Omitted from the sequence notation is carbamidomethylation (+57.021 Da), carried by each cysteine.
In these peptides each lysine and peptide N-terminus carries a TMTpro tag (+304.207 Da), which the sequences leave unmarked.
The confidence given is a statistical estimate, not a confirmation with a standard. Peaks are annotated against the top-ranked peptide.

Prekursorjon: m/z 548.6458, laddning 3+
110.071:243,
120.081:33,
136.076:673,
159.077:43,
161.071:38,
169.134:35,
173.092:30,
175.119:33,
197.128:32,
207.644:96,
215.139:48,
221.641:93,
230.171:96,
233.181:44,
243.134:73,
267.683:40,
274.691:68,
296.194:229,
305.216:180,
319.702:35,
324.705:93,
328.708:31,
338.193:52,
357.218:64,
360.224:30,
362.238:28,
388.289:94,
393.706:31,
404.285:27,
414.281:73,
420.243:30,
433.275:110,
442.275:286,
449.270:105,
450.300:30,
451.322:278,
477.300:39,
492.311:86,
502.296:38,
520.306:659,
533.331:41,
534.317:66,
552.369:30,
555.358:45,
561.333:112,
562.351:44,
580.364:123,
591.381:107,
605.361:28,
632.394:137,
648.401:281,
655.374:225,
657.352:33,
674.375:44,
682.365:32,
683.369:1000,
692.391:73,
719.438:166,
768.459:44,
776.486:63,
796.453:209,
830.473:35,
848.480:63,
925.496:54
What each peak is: 451.322 [y1 +K], 267.683 [y2++ +T(-18.01)], 591.381 [y3 +G], 296.194 [y3++], 648.401 [y4 +G], 324.705 [y4++], 719.438 [y5 +A], 360.224 [y5++], 848.480 [y6 +E], 362.238 [b1 +G], 449.270 [b2 +S], 520.306 [b3 +A], 683.369 [b4 +Y], 796.453 [b5 +L], 925.496 [b6 +E], 830.473 [y6-H2O], 502.296 [b3-H2O], 492.311 [a3], 655.374 [a4], 768.459 [a5], 159.077 [internal SA], 215.139 [internal LE-CO], 243.134 [internal LE], 136.076 [imm Y], 305.216 [intact tag]
Leading candidate: GSAYLEAGGT(-18.01)K
Reliability: 75%
Alternative assignments: none
Measured neutral mass: 1642.916 Da

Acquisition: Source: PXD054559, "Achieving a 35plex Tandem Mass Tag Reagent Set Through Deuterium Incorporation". The sample was taken from Homo sapiens. Sample conditions: material: cells. Digested with trypsin. Fragmentation by HCD.